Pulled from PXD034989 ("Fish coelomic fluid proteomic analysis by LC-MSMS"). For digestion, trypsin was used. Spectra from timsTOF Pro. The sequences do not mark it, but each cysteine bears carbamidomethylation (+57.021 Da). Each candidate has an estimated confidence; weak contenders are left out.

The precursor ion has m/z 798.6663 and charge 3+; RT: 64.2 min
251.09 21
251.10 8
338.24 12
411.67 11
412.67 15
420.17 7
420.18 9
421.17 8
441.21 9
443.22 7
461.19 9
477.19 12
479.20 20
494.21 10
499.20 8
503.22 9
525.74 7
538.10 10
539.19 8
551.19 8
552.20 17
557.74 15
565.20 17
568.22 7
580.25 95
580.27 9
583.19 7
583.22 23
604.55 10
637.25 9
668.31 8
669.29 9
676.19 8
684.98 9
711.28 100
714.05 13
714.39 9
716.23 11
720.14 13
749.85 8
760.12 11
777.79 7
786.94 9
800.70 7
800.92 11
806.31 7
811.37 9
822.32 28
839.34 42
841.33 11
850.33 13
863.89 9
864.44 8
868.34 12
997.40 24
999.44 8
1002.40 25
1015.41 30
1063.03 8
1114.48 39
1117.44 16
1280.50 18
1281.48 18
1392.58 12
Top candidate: YTTGCPSTFVYDYQMTSCGR
Conf.: 99%
Chemical formula: C102H148N26O35S3
Error: +0.3 ppm
Neutral mass: 2392.977 Da
Order not shown by the fragments: Y1-C5, P6-T8, S17-R20
Ions assigned:
  411.67 y7-NH3++
  420.18 y7++
  461.19 y4-H2O
  479.20 y4
  565.20 b5-H2O
  580.25 y5
  583.22 b5
  711.28 y6
  822.32 y7-NH3
  839.34 y7
  850.33 b8-H2O
  868.34 b8
  997.40 b9-H2O
  1002.40 y8
  1015.41 b9
  1114.48 b10
  1117.44 y9
  1280.50 y10
  1392.58 b12